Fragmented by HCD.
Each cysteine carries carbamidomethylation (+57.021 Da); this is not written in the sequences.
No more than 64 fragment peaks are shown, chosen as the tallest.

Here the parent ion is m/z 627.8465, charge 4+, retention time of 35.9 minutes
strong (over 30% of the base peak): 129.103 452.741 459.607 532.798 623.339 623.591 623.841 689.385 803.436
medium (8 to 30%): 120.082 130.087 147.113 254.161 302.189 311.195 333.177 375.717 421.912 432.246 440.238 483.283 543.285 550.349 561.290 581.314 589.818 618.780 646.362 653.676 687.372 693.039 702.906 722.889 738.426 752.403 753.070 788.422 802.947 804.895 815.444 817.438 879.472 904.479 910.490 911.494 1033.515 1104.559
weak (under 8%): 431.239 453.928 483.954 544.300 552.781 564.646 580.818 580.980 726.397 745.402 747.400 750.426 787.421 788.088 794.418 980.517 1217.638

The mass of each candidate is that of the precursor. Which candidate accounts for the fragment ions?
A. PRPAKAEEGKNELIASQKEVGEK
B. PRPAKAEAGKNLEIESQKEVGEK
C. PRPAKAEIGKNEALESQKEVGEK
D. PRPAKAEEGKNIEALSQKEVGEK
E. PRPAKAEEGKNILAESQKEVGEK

E
How many b and y ions match? 26 for A, 23 for B, 25 for C, 29 for D and 34 for E.

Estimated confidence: 0.99
Peak identities: 147.113 [y1]; 333.177 [y3]; 432.246 [y4]; 561.290 [y5]; 689.385 [y6]; 817.438 [y7]; 904.479 [y8]; 452.741 [y8++]; 1033.515 [y9]; 1104.559 [y10]; 552.781 [y10++]; 1217.638 [y11]; 722.889 [y13++]; 815.444 [y15++]; 653.676 [y18+++]; 752.403 [y21+++]; 254.161 [b2]; 550.349 [b5]; 311.195 [b6++]; 750.426 [b7]; 375.717 [b7++]; 879.472 [b8]; 440.238 [b8++]; 532.798 [b10++]; 589.818 [b11++]; 646.362 [b12++]; 431.239 [b12+++]; 702.906 [b13++]; 738.426 [b14++]; 802.947 [b15++]; 564.646 [b16+++]; 910.490 [b17++]; 693.039 [b19+++]; 788.088 [b22+++]; 129.103 [y1-H2O]; 130.087 [y1-NH3]; 543.285 [y5-H2O]; 302.189 [b6-H2O++]; 580.818 [b11-H2O++]; 581.314 [b11-NH3++]; 623.339 [parent-H2O++++]; 623.591 [parent-NH3++++]; 623.841 [parent-NH3++++ iso1]